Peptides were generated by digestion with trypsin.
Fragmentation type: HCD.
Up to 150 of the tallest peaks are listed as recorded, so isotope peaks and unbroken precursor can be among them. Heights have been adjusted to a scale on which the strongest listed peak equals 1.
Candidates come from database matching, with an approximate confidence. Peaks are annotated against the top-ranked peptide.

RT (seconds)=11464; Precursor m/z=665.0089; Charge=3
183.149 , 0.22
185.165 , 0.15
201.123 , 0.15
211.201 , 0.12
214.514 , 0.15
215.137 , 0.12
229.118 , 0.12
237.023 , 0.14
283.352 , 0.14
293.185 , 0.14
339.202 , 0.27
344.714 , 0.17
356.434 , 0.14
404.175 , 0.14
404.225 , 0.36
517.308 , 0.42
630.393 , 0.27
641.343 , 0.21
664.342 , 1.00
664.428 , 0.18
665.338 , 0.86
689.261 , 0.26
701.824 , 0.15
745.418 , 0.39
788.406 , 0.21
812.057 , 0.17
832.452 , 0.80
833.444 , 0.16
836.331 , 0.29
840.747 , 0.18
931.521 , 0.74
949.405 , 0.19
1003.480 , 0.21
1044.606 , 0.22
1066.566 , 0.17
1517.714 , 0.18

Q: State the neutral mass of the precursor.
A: Neutral mass = 3 × (m/z − 1.00728) = 1992.005 Da.

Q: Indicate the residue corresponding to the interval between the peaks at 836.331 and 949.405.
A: Delta = 113.074; match: leucine or isoleucine (L/I) (residue mass 113.084).

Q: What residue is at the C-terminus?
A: Arginine, written R.

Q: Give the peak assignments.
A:
- y4, 404.225
- y5 +I, 517.308
- y6 +L, 630.393
- y7 +D, 745.418
- y8 +S, 832.452
- y9 +V, 931.521
- y10 +I, 1044.606
- b6, 689.261
- b7 +F, 836.331
- b8 +L, 949.405
- internal DL-CO, 201.123
- internal DL, 229.118

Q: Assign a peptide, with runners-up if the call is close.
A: M[Oxidation]GYSAYFLIVSDLIAASR
Match probability: 0.99

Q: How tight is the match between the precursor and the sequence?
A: Compared with the calculated m/z (665.0082), the error amounts to +1.1 ppm.